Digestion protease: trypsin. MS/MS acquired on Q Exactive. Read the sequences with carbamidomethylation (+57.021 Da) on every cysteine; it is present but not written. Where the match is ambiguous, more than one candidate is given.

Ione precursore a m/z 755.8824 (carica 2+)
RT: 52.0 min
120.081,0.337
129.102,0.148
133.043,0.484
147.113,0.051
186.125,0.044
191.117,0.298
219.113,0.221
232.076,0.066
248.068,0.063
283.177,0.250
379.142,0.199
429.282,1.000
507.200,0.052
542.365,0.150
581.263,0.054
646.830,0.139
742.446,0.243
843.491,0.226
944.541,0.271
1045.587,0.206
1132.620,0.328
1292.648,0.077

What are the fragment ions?
147.113 -> y1 +K | 429.282 -> y4 +PGK | 542.365 -> y5 +L | 742.446 -> y7 +AE | 843.491 -> y8 +T | 944.541 -> y9 +T | 1045.587 -> y10 +T | 1132.620 -> y11 +S | 1292.648 -> y12 +C | 646.830 -> y12²⁺ | 219.113 -> b2 +FA | 379.142 -> b3 +C | 129.102 -> y1-H2O | 191.117 -> a2 | 186.125 -> int. GK | 232.076 -> int. AC | 248.068 -> int. CS | 283.177 -> int. PGK | 120.081 -> F immonium | 133.043 -> C(cam) immonium

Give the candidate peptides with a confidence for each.
FACSTTTAELPGKK 99%

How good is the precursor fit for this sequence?
From the calculated m/z, 755.8821, an error of +0.3 ppm follows.

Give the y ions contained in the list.
y1, y4, y5, y7, y8, y9, y10, y11 and y12.

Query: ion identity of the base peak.
You are looking at y4 at m/z 429.282, which corresponds to the last 4 residues (PGKK), charge 1+.